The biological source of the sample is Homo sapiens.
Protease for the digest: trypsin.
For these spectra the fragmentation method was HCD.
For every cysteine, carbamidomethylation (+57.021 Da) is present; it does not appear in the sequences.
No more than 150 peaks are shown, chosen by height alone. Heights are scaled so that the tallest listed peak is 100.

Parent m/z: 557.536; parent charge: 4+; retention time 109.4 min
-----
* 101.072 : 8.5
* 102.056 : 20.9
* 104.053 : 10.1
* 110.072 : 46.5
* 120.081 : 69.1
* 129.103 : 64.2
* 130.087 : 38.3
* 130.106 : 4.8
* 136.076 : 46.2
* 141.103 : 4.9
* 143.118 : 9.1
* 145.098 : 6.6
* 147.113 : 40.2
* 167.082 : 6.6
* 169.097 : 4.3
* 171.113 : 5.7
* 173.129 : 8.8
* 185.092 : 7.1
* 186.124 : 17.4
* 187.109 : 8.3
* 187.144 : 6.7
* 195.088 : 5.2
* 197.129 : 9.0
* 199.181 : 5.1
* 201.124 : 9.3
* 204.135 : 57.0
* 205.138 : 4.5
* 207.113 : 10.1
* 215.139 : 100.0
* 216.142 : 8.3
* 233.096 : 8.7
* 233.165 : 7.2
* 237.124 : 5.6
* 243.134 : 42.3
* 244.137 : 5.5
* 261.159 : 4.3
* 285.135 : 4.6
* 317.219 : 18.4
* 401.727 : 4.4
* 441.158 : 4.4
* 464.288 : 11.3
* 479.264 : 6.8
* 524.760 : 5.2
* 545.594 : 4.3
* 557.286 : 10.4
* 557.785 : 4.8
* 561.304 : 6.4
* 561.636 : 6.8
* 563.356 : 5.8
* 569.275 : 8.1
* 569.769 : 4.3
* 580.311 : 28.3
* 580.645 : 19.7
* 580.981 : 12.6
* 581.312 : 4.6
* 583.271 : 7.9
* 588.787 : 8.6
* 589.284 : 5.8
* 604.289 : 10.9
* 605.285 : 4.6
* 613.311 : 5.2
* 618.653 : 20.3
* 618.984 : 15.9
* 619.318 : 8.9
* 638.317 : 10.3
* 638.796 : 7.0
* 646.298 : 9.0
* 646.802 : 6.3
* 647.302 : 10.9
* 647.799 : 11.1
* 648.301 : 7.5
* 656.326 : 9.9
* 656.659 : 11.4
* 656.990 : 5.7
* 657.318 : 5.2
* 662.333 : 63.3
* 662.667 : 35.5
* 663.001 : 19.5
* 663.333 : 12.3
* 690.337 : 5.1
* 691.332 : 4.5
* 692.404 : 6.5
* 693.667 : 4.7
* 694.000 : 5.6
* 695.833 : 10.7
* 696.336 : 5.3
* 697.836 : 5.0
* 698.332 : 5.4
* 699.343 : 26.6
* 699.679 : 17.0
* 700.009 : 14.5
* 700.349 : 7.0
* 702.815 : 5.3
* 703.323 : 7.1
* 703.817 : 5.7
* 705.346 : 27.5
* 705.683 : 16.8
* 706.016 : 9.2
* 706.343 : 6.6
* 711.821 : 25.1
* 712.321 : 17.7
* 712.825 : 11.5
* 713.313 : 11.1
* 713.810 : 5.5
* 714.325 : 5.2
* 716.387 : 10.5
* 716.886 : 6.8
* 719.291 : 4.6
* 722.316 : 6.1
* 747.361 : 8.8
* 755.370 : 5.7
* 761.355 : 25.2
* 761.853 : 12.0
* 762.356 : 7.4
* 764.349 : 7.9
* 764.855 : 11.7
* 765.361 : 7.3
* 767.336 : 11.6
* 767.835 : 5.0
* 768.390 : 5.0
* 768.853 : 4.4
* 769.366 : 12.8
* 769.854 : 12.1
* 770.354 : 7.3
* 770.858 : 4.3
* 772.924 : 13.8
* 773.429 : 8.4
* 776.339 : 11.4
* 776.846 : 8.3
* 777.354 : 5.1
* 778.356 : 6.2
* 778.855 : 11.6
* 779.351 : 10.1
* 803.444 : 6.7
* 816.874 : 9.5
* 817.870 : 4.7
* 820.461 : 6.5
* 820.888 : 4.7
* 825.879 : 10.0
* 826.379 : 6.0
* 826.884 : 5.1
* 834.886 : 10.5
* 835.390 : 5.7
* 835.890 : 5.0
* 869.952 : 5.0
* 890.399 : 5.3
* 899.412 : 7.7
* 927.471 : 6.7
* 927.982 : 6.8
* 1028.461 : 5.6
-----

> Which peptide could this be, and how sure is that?
1. LEMDGHLNRGFHQEVFLGK (high, 99%)

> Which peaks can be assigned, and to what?
215.139 = a2 | 120.081 = Imm-F | 129.103 = y1-H2O | 662.333 = y17 3+ | 204.135 = y2 | 110.072 = Imm-H | 243.134 = b2 | 147.113 = y1 | 130.087 = y1-NH3 | 662.667 = y17 3+ isotope | 580.311 = y15 3+ | 705.346 = y18 3+ | 102.056 = Imm-E | 618.653 = y16 3+ | 580.645 = y15 3+ isotope | 663.001 = y17 3+ 2nd isotope | 317.219 = y3 | 186.124 = y2-H2O | 705.683 = y18 3+ isotope | 618.984 = y16 3+ isotope | 772.924 = y13 2+ | 580.981 = y15 3+ 2nd isotope | 663.333 = y17 3+ 3rd isotope | 464.288 = y4 | 716.387 = y12 2+ | 104.053 = Imm-M | 706.016 = y18 3+ 2nd isotope | 143.118 = internal LG-CO | 619.318 = y16 3+ 2nd isotope | 101.072 = Imm-Q | 773.429 = y13 2+ isotope | 187.109 = y2-NH3 | 216.142 = a2 isotope | 233.165 = internal FL-CO | 561.636 = y14 3+ isotope | 716.886 = y12 2+ isotope | 479.264 = y8 2+ | 927.471 = y16 2+ | 820.461 = y7 | 692.404 = y6 | 561.304 = y14 3+ | 778.356 = b7-H2O | 563.356 = y5 | 171.113 = internal LG | 244.137 = b2 isotope | 195.088 = internal GH | 524.760 = b9-H2O 2+ | 130.106 = y1-H2O isotope | 581.312 = y15 3+ 3rd isotope | 285.135 = internal FH | 205.138 = y2 isotope | 401.727 = y7-H2O 2+ | 441.158 = internal MDGH | 261.159 = internal FL

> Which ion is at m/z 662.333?
Assignment for m/z 662.333: y17 3+, i.e. the last 17 residues (MDGHLNRGFHQEVFLGK), charge 3+.

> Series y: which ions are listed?
y1, y2, y3, y4, y5, y6, y7, y8, y12, y13, y14, y15, y16, y17 and y18.

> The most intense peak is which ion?
It is a2 at m/z 215.139: the first 2 residues (LE), charge 1+, minus CO.